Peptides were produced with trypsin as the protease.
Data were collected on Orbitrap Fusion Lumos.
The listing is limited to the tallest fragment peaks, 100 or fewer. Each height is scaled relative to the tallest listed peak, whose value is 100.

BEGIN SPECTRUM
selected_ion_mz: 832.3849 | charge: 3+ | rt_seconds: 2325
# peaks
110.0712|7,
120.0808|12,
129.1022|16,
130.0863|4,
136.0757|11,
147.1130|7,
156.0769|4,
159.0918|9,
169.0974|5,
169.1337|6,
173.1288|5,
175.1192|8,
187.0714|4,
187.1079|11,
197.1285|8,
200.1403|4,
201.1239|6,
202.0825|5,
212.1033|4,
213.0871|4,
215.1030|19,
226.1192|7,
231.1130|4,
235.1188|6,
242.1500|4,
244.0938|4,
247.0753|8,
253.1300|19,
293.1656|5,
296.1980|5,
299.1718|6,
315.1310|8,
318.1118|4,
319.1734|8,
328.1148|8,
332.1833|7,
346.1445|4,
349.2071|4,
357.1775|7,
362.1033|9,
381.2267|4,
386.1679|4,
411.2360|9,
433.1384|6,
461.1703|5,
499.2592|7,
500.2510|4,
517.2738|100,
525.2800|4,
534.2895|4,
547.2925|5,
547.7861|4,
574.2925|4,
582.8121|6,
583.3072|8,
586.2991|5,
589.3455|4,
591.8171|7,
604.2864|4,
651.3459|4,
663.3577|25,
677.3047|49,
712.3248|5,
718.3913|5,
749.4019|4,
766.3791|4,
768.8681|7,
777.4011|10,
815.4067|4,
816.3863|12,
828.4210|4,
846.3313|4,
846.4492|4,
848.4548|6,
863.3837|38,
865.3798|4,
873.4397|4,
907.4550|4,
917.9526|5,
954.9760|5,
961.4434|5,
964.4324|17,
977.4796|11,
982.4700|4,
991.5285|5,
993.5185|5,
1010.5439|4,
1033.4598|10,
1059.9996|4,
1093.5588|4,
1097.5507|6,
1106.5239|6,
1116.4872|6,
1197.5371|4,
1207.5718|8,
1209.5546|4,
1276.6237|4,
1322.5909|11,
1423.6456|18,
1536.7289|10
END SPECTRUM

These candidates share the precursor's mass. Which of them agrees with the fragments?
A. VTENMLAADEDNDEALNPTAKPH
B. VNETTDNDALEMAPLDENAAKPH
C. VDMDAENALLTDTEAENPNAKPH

Chosen: C (VDMDAENALLTDTEAENPNAKPH).

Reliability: confident, 99%
Assignments:
Imm-H	110.0712
y1	156.0769
a2	187.1079
b2	215.1030
y2-H2O	235.1188
y2	253.1300
internal NAL	299.1718
internal AEN	315.1310
internal MDA	318.1118
y6++	332.1833
b3	346.1445
internal DMD	362.1033
y3	381.2267
internal AENA	386.1679
internal PNAK	411.2360
internal DMDA	433.1384
b4	461.1703
y11++	604.2864
y6	663.3577
y13++	712.3248
y14++	768.8681
y7	777.4011
b8	846.3313
y17++	917.9526
y9	977.4796
y18++	982.4700
y10	1106.5239
y11	1207.5718
y12	1322.5909
y13	1423.6456
y14	1536.7289